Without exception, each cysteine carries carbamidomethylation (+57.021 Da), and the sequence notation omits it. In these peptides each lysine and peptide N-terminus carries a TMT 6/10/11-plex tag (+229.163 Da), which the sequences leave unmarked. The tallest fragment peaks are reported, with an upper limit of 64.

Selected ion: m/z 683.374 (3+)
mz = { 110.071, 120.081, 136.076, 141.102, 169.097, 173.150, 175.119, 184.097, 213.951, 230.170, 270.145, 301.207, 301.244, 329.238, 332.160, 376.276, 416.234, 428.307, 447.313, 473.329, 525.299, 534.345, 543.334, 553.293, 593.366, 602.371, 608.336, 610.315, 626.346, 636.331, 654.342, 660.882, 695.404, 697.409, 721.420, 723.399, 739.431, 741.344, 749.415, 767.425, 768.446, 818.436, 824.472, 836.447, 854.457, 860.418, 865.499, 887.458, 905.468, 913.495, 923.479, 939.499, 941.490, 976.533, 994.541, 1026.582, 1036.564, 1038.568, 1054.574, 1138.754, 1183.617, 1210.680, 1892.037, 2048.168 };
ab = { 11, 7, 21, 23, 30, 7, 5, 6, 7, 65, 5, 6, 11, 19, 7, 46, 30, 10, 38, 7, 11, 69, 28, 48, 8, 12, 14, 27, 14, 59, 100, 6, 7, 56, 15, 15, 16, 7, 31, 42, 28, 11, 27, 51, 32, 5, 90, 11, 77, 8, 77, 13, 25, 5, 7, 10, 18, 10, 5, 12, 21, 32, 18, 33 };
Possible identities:
* ADHTLSSLEPAYSAK: 0.99
Mods: only the fixed ones; Molecular formula: C85[13C]8H148N20[15N]2O29; Bond coverage: 14 of 14; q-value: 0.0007; From protein: BRO1 domain-containing protein BROX (BROX, Q5VW32); Precursor neutral mass: 2047.100 Da; Stretches of unproven order: none
Matched peaks: immonium H (110.071) | immonium Y (136.076) | int(PA-CO) (141.102) | int(PA) (169.097) | intact tag (230.170) | b1 (301.207) | int(PAY) (332.160) | y1 (376.276) | b2 (416.234) | y2 (447.313) | a3 (525.299) | y3 (534.345) | b3 (553.293) | a4 (626.346) | b4-H2O (636.331) | b4 (654.342) | y4 (697.409) | a5 (739.431) | b5-H2O (749.415) | b5 (767.425) | y5 (768.446) | b6-H2O (836.447) | b6 (854.457) | y6 (865.499) | a7 (913.495) | b7-H2O (923.479) | b7 (941.490) | y7-H2O (976.533) | y7 (994.541) | a8 (1026.582) | b8-H2O (1036.564) | b8 (1054.574) | b9 (1183.617)

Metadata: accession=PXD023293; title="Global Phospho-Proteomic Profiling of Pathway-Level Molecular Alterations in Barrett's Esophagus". Organism(s): Homo sapiens. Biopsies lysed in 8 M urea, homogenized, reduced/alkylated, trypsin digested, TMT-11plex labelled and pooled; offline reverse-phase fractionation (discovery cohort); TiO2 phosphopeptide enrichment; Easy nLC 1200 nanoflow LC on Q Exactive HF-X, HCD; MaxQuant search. Sample conditions: material: esophageal biopsy; multiplexed: Barrett's esophagus, paired adjacent normal and non-Barrett's control biopsies. Proteolysis: trypsin. Source instrument: Q Exactive HF-X. Fragment peaks have been charge-reduced to 1+ wherever their charge could be determined.